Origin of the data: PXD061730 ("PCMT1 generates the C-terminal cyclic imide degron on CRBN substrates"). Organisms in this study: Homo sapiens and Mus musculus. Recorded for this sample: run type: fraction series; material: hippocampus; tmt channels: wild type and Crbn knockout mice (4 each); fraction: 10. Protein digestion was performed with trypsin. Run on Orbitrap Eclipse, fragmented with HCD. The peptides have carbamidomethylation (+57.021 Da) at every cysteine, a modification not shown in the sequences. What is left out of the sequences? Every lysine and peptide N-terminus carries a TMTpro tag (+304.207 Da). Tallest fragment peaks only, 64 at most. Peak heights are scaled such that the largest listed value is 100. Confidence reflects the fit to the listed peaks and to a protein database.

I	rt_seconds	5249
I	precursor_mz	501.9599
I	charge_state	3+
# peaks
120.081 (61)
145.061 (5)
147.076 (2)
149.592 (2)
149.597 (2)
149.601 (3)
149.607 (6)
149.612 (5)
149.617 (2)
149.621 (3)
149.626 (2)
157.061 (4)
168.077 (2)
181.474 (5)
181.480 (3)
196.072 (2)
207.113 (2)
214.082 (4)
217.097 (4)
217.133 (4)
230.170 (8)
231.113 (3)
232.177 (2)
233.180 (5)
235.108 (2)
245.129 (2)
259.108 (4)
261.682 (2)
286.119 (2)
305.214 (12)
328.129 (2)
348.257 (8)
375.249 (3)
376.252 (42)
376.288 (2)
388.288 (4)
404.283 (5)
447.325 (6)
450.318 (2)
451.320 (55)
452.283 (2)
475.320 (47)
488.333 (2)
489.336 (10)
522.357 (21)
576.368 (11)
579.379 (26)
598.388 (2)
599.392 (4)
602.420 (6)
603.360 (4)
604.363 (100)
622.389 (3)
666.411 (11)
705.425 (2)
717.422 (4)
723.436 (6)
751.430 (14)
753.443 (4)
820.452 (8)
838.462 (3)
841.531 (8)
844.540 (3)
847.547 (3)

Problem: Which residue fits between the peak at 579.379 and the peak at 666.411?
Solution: Between the peaks lies a gap of 87.032, matching serine (S), for which the residue mass is 87.032.

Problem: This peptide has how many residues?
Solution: The peptide has 9 residues.

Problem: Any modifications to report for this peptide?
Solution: None.

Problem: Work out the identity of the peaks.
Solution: 604.363 -> b(3), 120.081 -> imm. F, 451.320 -> y(1), 475.320 -> b(2), 376.252 -> b(1), 579.379 -> y(3), 522.357 -> y(2), 751.430 -> b(4), 305.214 -> tag ion, 666.411 -> y(4), 576.368 -> a(3), 348.257 -> a(1), 820.452 -> b(5)-H2O, 447.325 -> a(2), 723.436 -> a(4), 145.061 -> SG internal, 753.443 -> y(5), 217.097 -> FS-H2O internal, 838.462 -> b(5), 261.682 -> y(2)++, 207.113 -> FS-CO internal, 235.108 -> FS internal

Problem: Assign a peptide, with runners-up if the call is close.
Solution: AVEFSSGAK [secure]

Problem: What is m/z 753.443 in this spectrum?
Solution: The peak at m/z 753.443 comes from y(5), that is, the last 5 residues (SSGAK), charge 1+.